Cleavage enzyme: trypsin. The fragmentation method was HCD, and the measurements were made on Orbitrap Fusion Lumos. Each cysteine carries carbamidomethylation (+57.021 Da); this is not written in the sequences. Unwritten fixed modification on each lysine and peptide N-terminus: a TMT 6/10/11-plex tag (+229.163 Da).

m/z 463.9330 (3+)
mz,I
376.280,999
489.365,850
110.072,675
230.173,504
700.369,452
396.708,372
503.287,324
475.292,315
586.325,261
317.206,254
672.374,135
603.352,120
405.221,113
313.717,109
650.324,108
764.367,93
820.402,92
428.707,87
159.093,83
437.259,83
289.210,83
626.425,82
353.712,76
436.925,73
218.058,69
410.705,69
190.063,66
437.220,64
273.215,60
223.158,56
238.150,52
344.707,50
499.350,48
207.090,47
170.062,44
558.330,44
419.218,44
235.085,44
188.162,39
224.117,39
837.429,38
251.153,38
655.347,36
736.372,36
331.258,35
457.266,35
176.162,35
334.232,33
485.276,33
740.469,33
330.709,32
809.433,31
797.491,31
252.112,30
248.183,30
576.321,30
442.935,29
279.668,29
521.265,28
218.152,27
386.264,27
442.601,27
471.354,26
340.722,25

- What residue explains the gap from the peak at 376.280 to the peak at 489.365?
  Gap 113.085: leucine or isoleucine (L/I), residue mass 113.084.

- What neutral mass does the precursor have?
  1388.777 Da, the result of (m/z minus 1.00728) times 3.

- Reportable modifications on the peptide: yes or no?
  Yes. What should be reported: oxidation on M3.

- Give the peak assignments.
  376.280 → y1
489.365 → y2
626.425 → y3
313.717 → y3^2
740.469 → y4
317.206 → b1
503.287 → b2
650.324 → b3
764.367 → b4
471.354 → y2-H2O
485.276 → b2-H2O
586.325 → b3-CH4SO
700.369 → b4-CH4SO
837.429 → b5-CH4SO
289.210 → a1
475.292 → a2
736.372 → a4
442.601 → prec-CH4SO^3
223.158 → HL-CO internal
224.117 → NH-CO internal
251.153 → HL internal
252.112 → NH internal
110.072 → imm. H
159.093 → imm. W
230.173 → cleaved tag
442.935 → prec-CH4SO^3 13C

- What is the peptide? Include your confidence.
  SWM[Oxidation]NHLK
Estimated confidence: 99%
Next best: none

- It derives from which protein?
  4Fe-4S ferredoxin iron-sulfur binding domain protein (Dhaf_0881, B8FX58), residues 154 to 160.

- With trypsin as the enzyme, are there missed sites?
  No missed sites.

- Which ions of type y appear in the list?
  y1, y2, y3 and y4.

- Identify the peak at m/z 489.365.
  The peak at m/z 489.365 is the ion y2, which here means the last 2 residues (LK), charge 1+.